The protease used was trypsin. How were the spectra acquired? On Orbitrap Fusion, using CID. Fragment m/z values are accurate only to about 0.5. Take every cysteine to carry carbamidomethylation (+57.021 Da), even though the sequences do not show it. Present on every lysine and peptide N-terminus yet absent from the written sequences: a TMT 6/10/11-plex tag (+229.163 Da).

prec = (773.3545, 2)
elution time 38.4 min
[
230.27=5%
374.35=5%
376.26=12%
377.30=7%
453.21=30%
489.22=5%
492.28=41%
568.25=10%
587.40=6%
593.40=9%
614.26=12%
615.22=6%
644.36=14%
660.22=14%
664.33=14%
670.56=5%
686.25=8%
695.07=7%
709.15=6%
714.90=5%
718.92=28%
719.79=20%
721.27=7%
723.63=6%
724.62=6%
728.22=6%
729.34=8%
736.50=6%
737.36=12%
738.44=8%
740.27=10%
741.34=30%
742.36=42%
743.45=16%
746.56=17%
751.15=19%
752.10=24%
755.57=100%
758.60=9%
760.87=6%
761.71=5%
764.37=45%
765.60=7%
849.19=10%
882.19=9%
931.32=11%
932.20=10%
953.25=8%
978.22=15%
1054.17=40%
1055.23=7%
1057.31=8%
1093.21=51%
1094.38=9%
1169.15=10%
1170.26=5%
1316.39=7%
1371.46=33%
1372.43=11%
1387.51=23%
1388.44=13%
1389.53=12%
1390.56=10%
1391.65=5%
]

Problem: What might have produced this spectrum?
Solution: FDTAGQEDYDR
Estimated probability: 99%
Other contenders: -

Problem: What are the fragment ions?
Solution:
mz,ion
1093.21,b8
764.37,precursor-H2O++
492.28,b2
1054.17,y9
1371.46,b10
453.21,y3
978.22,b7
664.33,b4
1372.43,b10 13C
568.25,y4
849.19,b6
1169.15,y10
593.40,b3
1094.38,b8 13C
882.19,y7
953.25,y8
1055.23,y9 13C
721.27,b5
1170.26,y10 13C

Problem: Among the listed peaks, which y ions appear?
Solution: y3, y4, y7, y8, y9 and y10.

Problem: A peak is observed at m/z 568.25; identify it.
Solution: The peak at m/z 568.25 is y4: the last 4 residues (DYDR), charge 1+.

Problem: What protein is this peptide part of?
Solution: Cell division control protein 42 homolog (CDC42, P60953), residues 56 to 66.

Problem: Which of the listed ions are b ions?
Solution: b2, b3, b4, b5, b6, b7, b8 and b10.